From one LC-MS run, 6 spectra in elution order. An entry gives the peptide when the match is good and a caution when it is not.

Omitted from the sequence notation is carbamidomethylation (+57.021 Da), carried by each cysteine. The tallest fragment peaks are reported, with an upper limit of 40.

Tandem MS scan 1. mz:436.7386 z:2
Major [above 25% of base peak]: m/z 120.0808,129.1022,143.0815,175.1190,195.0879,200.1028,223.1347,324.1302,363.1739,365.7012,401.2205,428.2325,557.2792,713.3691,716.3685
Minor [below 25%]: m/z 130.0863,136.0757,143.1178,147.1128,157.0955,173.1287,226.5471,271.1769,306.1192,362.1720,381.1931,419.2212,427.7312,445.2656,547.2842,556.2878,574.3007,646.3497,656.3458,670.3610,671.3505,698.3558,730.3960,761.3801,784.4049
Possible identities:
#1 AAGVENRR - 0.99
Neutral mass: 871.463 Da
Termini: one end was not made by the enzyme
Peak annotations: 129.1022 -> int. GV-CO | 175.1190 -> y1 | 713.3691 -> y6-NH3 | 143.0815 -> b2 | 557.2792 -> y4-NH3 | 401.2205 -> y7²⁺ | 200.1028 -> b3 | 365.7012 -> y6²⁺ | 784.4049 -> y7-NH3 | 574.3007 -> y4 | 730.3960 -> y6 | 670.3610 -> a7 | 656.3458 -> y5-NH3 | 427.7312 -> parent-H2O²⁺ | 698.3558 -> b7 | 445.2656 -> y3 | 157.0955 -> int. GV

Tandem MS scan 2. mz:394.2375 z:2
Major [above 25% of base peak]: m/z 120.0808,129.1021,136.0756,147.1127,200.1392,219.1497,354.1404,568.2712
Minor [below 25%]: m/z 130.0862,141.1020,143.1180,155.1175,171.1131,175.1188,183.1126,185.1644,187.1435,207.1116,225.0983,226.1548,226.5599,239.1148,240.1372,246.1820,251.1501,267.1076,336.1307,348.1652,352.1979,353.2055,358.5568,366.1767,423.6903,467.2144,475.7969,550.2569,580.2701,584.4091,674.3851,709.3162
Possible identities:
#1 LNNVSLK - 0.45
#2 VASGNIVK - 0.05
More than one peptide fits the precursor and some of the fragments.
Neutral mass: 786.460 Da
Peak annotations for the first candidate: 129.1021 -> y1-H2O | 147.1127 -> y1 | 200.1392 -> a2 | 130.0862 -> y1-NH3 | 674.3851 -> y6

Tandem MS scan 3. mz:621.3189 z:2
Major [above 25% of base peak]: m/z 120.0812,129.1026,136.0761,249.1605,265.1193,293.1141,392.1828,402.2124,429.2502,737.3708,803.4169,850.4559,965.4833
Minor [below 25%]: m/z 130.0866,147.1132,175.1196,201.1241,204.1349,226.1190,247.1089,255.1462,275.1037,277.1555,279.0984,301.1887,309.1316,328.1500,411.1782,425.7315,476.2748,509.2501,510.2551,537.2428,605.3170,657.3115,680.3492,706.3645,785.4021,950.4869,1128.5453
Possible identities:
#1 LYDIGGGHPQGK - 0.99
Neutral mass: 1240.623 Da
Termini: one end was not made by the enzyme
Peak annotations: 136.0761 -> imm(Y) | 737.3708 -> y8 | 249.1605 -> a2 | 965.4833 -> y10 | 392.1828 -> b3 | 429.2502 -> y4 | 850.4559 -> y9 | 129.1026 -> y1-H2O | 277.1555 -> b2 | 147.1132 -> y1 | 680.3492 -> y7 | 279.0984 -> int. YD | 204.1349 -> y2 | 1128.5453 -> y11 | 226.1190 -> int. PQ | 130.0866 -> y1-NH3 | 309.1316 -> int. GGGH | 425.7315 -> y9²⁺

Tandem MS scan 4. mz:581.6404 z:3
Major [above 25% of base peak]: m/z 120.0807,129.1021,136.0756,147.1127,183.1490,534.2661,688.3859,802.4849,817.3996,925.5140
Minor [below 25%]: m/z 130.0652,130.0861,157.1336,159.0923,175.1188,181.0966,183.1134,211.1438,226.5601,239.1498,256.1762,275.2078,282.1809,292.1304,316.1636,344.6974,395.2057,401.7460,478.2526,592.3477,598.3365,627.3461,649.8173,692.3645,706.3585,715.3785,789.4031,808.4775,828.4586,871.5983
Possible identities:
#1 YRDVPWPLYNYKK at M+1 - 0.99
Neutral mass: 1741.899 Da (M+1 peak)
Peak annotations: 129.1021 -> y1-H2O | 136.0756 -> imm(Y) | 534.2661 -> b4 | 147.1127 -> y1 | 925.5140 -> y7 | 817.3996 -> b6 | 130.0861 -> y1-NH3 | 789.4031 -> b12-H2O²⁺ | 715.3785 -> y5 | 159.0923 -> imm(W) | 275.2078 -> y2 | 828.4586 -> y6 | 316.1636 -> b5²⁺

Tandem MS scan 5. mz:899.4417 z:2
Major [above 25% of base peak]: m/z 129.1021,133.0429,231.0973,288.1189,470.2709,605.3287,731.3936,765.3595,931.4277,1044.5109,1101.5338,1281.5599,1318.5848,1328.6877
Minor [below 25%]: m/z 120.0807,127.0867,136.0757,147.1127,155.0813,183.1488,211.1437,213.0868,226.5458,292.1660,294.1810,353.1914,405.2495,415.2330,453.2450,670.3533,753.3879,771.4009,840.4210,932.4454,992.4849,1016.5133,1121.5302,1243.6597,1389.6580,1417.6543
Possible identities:
#1 YKLPLYITENGM[Oxidation]AGPD - 0.45
Neutral mass: 1796.869 Da
Peak annotations: 231.0973 -> y2 | 288.1189 -> y3 | 136.0757 -> imm(Y) | 292.1660 -> b2 | 405.2495 -> b3 | 213.0868 -> y2-H2O

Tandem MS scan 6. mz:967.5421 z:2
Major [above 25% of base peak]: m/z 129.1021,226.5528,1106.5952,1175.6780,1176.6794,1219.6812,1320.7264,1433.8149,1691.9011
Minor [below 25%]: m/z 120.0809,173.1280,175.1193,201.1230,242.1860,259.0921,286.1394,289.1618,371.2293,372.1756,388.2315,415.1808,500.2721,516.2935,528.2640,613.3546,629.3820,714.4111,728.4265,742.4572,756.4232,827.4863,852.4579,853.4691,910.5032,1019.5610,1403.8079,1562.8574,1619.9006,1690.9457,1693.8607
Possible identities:
#1 IKEEITLSNYLIQVGGR at M+1 - 0.99
Neutral mass: 1933.070 Da (M+1 peak)
Peak annotations: 1320.7264 -> y12 | 1106.5952 -> y10 | 1691.9011 -> y15 | 1219.6812 -> y11 | 1433.8149 -> y13 | 289.1618 -> y3 | 242.1860 -> b2 | 516.2935 -> y5 | 1562.8574 -> y14 | 500.2721 -> b4 | 1019.5610 -> y9 | 371.2293 -> b3 | 175.1193 -> y1 | 173.1280 -> int. LS-CO | 742.4572 -> y7 | 613.3546 -> b5 | 259.0921 -> int. EE | 201.1230 -> int. LS | 388.2315 -> y4 | 372.1756 -> int. EEI | 910.5032 -> y16²⁺ | 714.4111 -> b6 | 827.4863 -> b7

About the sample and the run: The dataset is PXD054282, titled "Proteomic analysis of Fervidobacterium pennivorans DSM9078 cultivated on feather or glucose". The origin of the sample is Fervidobacterium pennivorans DSM 9078. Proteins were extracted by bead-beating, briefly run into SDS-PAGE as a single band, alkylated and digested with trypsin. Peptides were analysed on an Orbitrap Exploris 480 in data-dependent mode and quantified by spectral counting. Sample conditions: strain: DSM 9078; genome: CP003260. The proteins were cleaved with trypsin. Source instrument: Orbitrap Exploris 480.